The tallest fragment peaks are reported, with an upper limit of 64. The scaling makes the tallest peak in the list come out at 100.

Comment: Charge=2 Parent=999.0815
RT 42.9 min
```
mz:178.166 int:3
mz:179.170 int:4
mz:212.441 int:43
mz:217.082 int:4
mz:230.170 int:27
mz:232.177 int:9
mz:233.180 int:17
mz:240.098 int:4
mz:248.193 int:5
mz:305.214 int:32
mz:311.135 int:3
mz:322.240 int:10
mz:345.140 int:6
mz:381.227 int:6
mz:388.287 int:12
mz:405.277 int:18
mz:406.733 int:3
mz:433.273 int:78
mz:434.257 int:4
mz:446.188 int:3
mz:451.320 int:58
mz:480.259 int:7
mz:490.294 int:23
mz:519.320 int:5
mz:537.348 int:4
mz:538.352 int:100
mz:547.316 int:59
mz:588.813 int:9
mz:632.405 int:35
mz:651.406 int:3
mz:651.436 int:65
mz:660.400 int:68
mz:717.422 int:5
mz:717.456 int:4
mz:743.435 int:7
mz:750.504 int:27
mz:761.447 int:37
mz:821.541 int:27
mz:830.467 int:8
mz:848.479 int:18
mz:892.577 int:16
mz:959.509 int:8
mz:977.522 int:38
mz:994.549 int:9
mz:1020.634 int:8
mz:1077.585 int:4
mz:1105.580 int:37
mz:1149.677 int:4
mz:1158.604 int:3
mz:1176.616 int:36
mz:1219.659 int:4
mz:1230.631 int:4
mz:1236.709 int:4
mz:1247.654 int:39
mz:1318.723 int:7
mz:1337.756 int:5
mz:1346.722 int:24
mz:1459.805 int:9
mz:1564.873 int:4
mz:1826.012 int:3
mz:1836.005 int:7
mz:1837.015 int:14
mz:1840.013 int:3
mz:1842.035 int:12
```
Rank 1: [+304.2071]-QGGITSEQAAVISK[+304.2071] 99%
PTMs: a TMTpro tag on the N-terminus and a TMTpro tag on K14
Molecular formula: C74[13C]14H151N19[15N]4O28
Calculated monoisotopic mass: 1996.1450 Da
Precursor error: +1.7 ppm
Share of listed intensity explained: 80%
Cleavages seen: 13 of 13
Observed mass: 1996.148 Da
Assignments: int(SE) (217.082), cleaved tag (305.214), int(SEQ) (345.140), a1 (405.277), b1 (433.273), int(TSEQ) (446.188), y1 (451.320), b2 (490.294), a3 (519.320), y2 (538.352), b3 (547.316), a4 (632.405), y3 (651.436), b4 (660.400), b5-H2O (743.435), y4 (750.504), b5 (761.447), y5 (821.541), b6-H2O (830.467), b6 (848.479), y6 (892.577), b7-H2O (959.509), b7 (977.522), y7 (1020.634), a8 (1077.585), b8 (1105.580), y8 (1149.677), b9-H2O (1158.604), b9 (1176.616), a10 (1219.659), b10-NH3 (1230.631), y9 (1236.709), b10 (1247.654), a11 (1318.723), y10 (1337.756), b11 (1346.722), b12 (1459.805), y13 (1564.873)

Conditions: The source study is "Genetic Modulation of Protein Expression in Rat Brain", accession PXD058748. Biological source: Rattus norvegicus. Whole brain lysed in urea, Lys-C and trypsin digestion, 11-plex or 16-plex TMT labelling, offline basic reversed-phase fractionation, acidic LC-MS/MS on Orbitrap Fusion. Conditions of this sample: material: whole brain. Protease used: trypsin. How were the spectra acquired? On Orbitrap Fusion, using HCD.